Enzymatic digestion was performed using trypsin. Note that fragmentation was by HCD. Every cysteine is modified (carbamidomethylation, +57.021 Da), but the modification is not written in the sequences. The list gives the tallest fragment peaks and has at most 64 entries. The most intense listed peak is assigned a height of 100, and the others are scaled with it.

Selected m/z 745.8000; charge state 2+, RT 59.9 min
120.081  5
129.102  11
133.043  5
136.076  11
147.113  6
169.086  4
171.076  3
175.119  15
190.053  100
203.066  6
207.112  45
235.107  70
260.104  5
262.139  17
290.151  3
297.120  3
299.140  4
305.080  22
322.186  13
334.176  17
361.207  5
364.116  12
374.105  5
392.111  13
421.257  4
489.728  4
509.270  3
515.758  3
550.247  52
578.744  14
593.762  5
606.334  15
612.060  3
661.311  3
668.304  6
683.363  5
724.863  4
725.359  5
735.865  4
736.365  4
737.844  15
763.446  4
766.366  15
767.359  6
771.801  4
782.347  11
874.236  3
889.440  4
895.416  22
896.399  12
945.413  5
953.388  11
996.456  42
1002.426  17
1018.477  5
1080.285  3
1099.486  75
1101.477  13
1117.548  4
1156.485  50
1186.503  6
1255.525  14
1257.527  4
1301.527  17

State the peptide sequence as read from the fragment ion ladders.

A precursor at m/z 745.8000 with charge 2+ means a neutral mass of 1489.585 Da.

Start at 19.018 (water plus a proton) and follow the y series from the C-terminus:
y1 147.113: +128.095 = K
y2 262.139: +115.026 = D
y3 361.207: +99.068 = V
y5 668.304: +307.097 = possibly C(+57.02) + F
y6 782.347: +114.043 = N
y7 945.413: +163.066 = Y
y8 1002.426: +57.013 = G
y9 1099.486: +97.060 = P
y10 1186.503: +87.017 = S
y11 1301.527: +115.024 = D
How far from the last y ion to MH+? 189.07 = M(+15.99) with the terminal +42.01

b ladder, starting at 1.007 for a proton, read from the N-terminus:
b1 190.053: +189.046 = M(+15.99) with the terminal +42.01
b2 305.080: +115.027 = D
b3 392.111: +87.031 = S

Sequence with mass gaps: (+42.01)-M(+15.99)DSPGYN{307.097}VDK.

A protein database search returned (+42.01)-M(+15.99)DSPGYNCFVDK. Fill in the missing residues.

C(+57.02)F weighs 307.099, for the gap of 307.097.
The peptide's calculated mass is 1489.585 Da.

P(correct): 99%
What each peak is: {"b1": 190.053, "y9": 1099.486, "y9^2+": 550.247, "b2": 305.080, "y11": 1301.527, "y2": 262.139, "y8": 1002.426, "b3": 392.111, "a3": 364.116, "y6": 782.347, "y1-H2O": 129.102, "immonium Y": 136.076, "y1": 147.113, "y10": 1186.503, "int(DS)": 203.066, "y5": 668.304, "y7": 945.413, "immonium F": 120.081, "y3": 361.207, "immonium C(cam)": 133.043, "b3-H2O": 374.105, "y10^2+": 593.762}
Likely also present: SFVCTECGQVFR (2+, m/z 745.33): y1 175.119, b2 235.107, y2 322.186, b3 334.176, y3 421.257, y5 606.334, y6 766.366, y8 996.456, y9 1156.485